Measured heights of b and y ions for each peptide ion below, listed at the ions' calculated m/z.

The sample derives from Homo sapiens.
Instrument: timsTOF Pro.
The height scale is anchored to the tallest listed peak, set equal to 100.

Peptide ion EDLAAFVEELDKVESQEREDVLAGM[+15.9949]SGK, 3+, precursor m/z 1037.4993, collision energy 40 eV
358.161=48 b3
429.198=78 b4
495.223=63 y5
500.235=11 b5
566.260=24 y6
647.304=100 b6
679.344=11 y7
746.372=51 b7
778.413=48 y8
1118.542=11 y20++
1183.063=68 y21++
1232.568=27 b11
1308.637=66 b23++
1341.650=64 y24++
1454.182=44 b26++

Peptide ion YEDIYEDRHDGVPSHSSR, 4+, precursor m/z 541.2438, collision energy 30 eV
293.113=42 b2
335.667=65 y6++
349.183=43 y3
385.201=66 y7++
408.140=100 b3
471.225=49 y9++
486.242=34 y4
542.733=57 b8++
573.274=87 y5
611.262=44 b9++
617.805=52 y11++
670.327=73 y6
675.319=73 y12++
739.840=45 y13++
769.395=32 y7
821.372=39 y14++
826.417=44 y8
877.914=38 y15++
935.427=18 y16++
941.444=48 y9
1078.502=39 y10

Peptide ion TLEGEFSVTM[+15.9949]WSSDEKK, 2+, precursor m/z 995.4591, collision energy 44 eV
215.139=50 b2
275.208=49 y2
344.182=53 b3
404.250=90 y3
519.277=58 y4
530.246=58 b5
606.309=100 y5
677.314=93 b6
693.341=55 y6
764.346=58 b7
863.415=46 b8
879.421=84 y7
964.462=69 b9
1026.456=57 y8
1111.498=44 b10
1127.504=42 y9
1226.572=20 y10
1297.577=8 b11
1313.604=49 y11
1460.673=18 y12
1646.737=48 y14

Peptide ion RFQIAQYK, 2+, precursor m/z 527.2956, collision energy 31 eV
304.177=6 b2
310.176=63 y2
432.235=100 b3
438.235=13 y3
509.272=53 y4
545.319=40 b4
616.357=33 b5
744.415=49 b6
907.478=14 b7

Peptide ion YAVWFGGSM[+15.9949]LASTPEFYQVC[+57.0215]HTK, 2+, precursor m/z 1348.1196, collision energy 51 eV
385.219=58 y3
545.250=30 y4
644.318=12 y5
667.324=53 b5
724.345=100 b6
772.377=26 y6
781.367=11 b7
935.440=23 y7
1199.555=11 b11
1308.604=40 y10
1409.652=45 y11

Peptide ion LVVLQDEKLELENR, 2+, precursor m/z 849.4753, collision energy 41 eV
289.162=100 y2
312.228=75 b3
418.204=31 y3
425.312=81 b4
531.289=33 y4
553.371=78 b5
660.331=56 y5
773.415=56 y6
797.440=28 b7
901.510=11 y7
925.535=53 b8
1030.553=36 y8
1273.638=21 y10
1386.722=11 y11

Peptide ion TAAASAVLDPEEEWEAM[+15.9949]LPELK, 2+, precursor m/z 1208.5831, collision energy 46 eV
244.129=71 b3
402.198=56 b5
473.235=100 b6
486.292=60 y4
572.304=76 b7
599.376=78 y5
685.388=97 b8
746.412=71 y6
800.415=44 b9
817.449=82 y7
897.468=18 b10
1026.510=21 b11
1132.571=84 y9
1155.553=15 b12
1261.613=15 y10
1284.595=46 b13
1616.751=50 y13
1670.754=60 b16

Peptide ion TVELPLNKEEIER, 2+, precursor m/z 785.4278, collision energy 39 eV
201.123=29 b2
304.162=21 y2
330.166=43 b3
417.246=22 y3
443.250=41 b4
540.303=21 b5
546.288=38 y4
653.387=22 b6
675.331=30 y5
767.430=13 b7
803.426=38 y6
917.469=38 y7
1030.553=22 y8
1127.605=100 y9
1153.610=15 b10
1240.690=6 y10
1266.694=31 b11
1369.732=37 y11

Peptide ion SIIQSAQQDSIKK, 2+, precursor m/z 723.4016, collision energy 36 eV
201.123=27 b2
275.208=100 y2
314.207=26 b3
388.292=19 y3
442.266=39 b4
475.324=5 y4
529.298=23 b5
590.351=33 y5
718.409=42 y6
728.394=15 b7
846.468=14 y7
917.505=64 y8
971.479=14 b9
1004.537=39 y9
1058.511=18 b10
1132.596=34 y10
1171.595=5 b11
1245.680=22 y11

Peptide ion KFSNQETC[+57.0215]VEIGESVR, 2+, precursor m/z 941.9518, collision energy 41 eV
276.171=66 b2
361.219=92 y3
477.246=48 b4
490.262=48 y4
547.283=83 y5
605.304=61 b5
660.367=99 y6
734.347=100 b6
789.410=87 y7
835.394=23 b7
888.479=11 y8
995.425=42 b8
1048.509=32 y9
1094.494=34 b9
1149.557=24 y10
1223.536=37 b10
1278.599=21 y11
1520.701=9 y13
1522.684=48 b13
1607.733=11 y14
1609.716=25 b14

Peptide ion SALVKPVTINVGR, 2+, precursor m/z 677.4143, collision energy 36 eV
272.160=24 b3
371.229=33 b4
499.324=24 b5
558.336=25 y5
596.377=37 b6
659.383=48 y6
758.452=26 y7
796.493=29 b8
855.505=100 y8
983.600=50 y9
1082.668=29 y10